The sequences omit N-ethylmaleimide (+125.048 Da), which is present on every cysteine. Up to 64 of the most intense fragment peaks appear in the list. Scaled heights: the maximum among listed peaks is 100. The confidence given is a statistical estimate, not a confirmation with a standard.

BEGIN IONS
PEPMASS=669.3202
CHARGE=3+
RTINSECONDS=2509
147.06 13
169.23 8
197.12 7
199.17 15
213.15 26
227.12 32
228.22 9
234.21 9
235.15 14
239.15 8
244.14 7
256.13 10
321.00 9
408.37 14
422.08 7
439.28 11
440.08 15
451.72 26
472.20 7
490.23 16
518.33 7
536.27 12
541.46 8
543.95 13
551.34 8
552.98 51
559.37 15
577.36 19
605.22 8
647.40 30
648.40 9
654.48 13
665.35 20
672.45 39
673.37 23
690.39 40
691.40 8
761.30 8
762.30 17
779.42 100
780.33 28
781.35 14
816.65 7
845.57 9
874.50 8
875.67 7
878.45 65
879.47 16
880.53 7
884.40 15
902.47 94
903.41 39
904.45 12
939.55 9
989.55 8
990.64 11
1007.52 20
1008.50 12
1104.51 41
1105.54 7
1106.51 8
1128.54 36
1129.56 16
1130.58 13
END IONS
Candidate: [Acetyl]-VNPHSLPDPEVNEQSSSK
Estimated confidence: 80%
Identified fragments: 779.42 is y_7 | 902.47 is b_8 | 878.45 is y_8 | 552.98 is y_10 2+ | 1104.51 is y_10 | 690.39 is b_6 | 672.45 is b_6-H2O | 903.41 is b_8 iso1 | 1128.54 is b_10 | 780.33 is y_7 iso1 | 451.72 is b_8 2+ | 1007.52 is y_9 | 665.35 is y_6 | 577.36 is b_5 | 1129.56 is b_10 iso1 | 490.23 is b_4 | 879.47 is y_8 iso1 | 884.40 is b_8-H2O | 559.37 is b_5-H2O | 408.37 is y_4 | 543.95 is y_10-H2O 2+ | 147.06 is y_1 | 1008.50 is y_9 iso1 | 536.27 is y_5 | 256.13 is b_2 | 234.21 is y_2 | 874.50 is a_8 | 691.40 is b_6 iso1 | 239.15 is b_2-NH3 | 472.20 is b_4-H2O | 518.33 is y_5-H2O | 1105.54 is y_10 iso1

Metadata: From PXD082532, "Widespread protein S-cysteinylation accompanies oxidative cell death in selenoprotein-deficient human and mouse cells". The study covers Homo sapiens and Mus musculus. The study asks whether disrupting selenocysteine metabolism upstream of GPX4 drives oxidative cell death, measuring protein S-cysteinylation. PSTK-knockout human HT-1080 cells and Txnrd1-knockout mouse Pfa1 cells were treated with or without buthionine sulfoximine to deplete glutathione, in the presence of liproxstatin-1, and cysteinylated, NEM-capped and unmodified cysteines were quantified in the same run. The sample: extract: in-gel tryptic digest. Enzyme used for proteolysis: trypsin. Run on Orbitrap Fusion Lumos, fragmented with HCD. Low-resolution MS/MS; allow 0.5 m/z on fragment masses.